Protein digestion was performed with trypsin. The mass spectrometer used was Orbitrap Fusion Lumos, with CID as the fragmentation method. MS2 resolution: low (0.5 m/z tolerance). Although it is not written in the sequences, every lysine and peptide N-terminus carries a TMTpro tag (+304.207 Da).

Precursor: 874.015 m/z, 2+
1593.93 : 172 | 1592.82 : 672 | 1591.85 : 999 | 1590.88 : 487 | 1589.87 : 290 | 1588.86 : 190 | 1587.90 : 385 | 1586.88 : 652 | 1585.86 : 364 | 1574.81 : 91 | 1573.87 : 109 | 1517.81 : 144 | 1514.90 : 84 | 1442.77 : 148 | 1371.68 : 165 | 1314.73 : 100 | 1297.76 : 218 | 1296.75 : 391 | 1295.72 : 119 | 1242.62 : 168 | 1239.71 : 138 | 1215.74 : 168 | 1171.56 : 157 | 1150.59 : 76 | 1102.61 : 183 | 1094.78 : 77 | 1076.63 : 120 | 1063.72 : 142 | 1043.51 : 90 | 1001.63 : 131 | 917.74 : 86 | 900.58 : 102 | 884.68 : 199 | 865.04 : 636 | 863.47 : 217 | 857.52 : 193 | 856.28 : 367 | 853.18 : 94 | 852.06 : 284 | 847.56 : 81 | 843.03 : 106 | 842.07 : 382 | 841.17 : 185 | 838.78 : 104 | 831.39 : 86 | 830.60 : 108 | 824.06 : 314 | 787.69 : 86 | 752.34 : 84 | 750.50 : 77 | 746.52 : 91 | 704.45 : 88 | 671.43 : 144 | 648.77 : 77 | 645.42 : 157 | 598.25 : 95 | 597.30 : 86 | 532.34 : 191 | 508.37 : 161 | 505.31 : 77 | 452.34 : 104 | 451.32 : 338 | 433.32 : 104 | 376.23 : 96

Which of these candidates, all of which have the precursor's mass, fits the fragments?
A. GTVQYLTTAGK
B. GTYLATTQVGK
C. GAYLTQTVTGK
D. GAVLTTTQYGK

Choice D (GAVLTTTQYGK).

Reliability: secure, 98%
Interpreted peaks: 865.04 = prec-H2O^2; 1296.75 = b10; 451.32 = y1; 532.34 = b3; 1102.61 = y7; 1215.74 = y8; 508.37 = y2; 645.42 = b4; 671.43 = y3; 1239.71 = b9; 1001.63 = y6; 1076.63 = b8; 452.34 = y1 iso1; 433.32 = b2; 900.58 = y5; 1314.73 = y9; 746.52 = b5; 847.56 = b6